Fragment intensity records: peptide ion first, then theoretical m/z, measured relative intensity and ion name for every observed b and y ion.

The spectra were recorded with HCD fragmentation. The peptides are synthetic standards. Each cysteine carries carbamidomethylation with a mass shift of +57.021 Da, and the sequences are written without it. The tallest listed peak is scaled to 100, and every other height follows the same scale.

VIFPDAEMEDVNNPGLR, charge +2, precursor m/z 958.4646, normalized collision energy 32
175.119;14% y1
213.160;100% b2
288.203;4% y2
345.224;5% y3
360.228;7% b3
442.277;61% y4
556.320;18% y5
643.345;1% b6
670.363;35% y6
769.432;40% y7
772.388;1% b7
778.854;40% y14(2+)
852.388;32% y15(2+)
884.458;41% y8
1013.501;49% y9
1144.542;60% y10
1273.584;30% y11
1344.621;27% y12
1459.648;22% y13
1556.701;64% y14
1703.769;8% y15

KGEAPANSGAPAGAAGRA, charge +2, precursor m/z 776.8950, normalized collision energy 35
186.124;14% b2
246.156;2% y2
303.178;10% y3
315.166;25% b3
374.215;12% y4
386.203;100% b4
442.217;1% b10(2+)
445.252;4% y5
483.256;5% b5
502.273;12% y6
554.293;11% b6
554.773;2% b13(2+)
573.310;5% y7
584.297;30% y14(2+)
590.291;1% b14(2+)
619.815;12% y15(2+)
668.336;8% b7
670.363;81% y8
712.847;2% y17(2+)
732.371;7% b17(2+)
741.400;33% y9
755.368;6% b8
798.422;34% y10
812.390;3% b9
883.427;13% b10
885.454;32% y11
999.497;20% y12
1051.517;2% b12
1070.534;12% y13
1167.587;77% y14
1238.624;8% y15

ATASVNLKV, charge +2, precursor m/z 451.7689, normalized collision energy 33
118.086;8% y1
173.092;80% b2
246.181;58% y2
331.161;4% b4
359.265;24% y3
473.308;35% y4
572.377;22% y5
659.409;80% y6
730.446;100% y7
785.452;4% b8
831.493;12% y8

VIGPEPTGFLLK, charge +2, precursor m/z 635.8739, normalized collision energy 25
147.113;5% y1
213.160;33% b2
260.197;3% y2
270.181;9% b3
373.281;2% y3
388.239;3% y7(2+)
496.277;3% b5
501.287;34% y9(2+)
529.798;95% y10(2+)
577.371;2% y5
586.340;20% y11(2+)
678.419;2% y6
775.471;56% y7
904.514;7% y8
1001.567;14% y9
1011.551;2% b10
1058.588;100% y10
1124.635;2% b11
1171.672;2% y11

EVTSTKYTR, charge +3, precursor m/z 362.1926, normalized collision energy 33
175.119;33% y1
220.119;1% y3(2+)
276.167;21% y2
284.166;13% y4(2+)
334.690;19% y5(2+)
378.206;35% y6(2+)
428.730;21% y7(2+)
439.230;100% y3
567.325;49% y4
668.373;34% y5
755.405;10% y6

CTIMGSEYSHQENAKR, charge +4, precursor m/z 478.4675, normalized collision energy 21
244.651;2% y4(2+)
262.086;38% b2
323.834;7% y8(3+)
375.170;18% b3
378.188;18% y9(3+)
441.731;18% y7(2+)
450.213;16% y11(3+)
469.220;80% y12(3+)
485.247;36% y8(2+)
506.210;4% b4
512.900;100% y13(3+)
550.595;91% y14(3+)
563.232;4% b5
566.778;51% y9(2+)
631.300;29% y10(2+)
674.816;16% y11(2+)
703.326;98% y12(2+)
768.847;51% y13(2+)
779.306;9% b7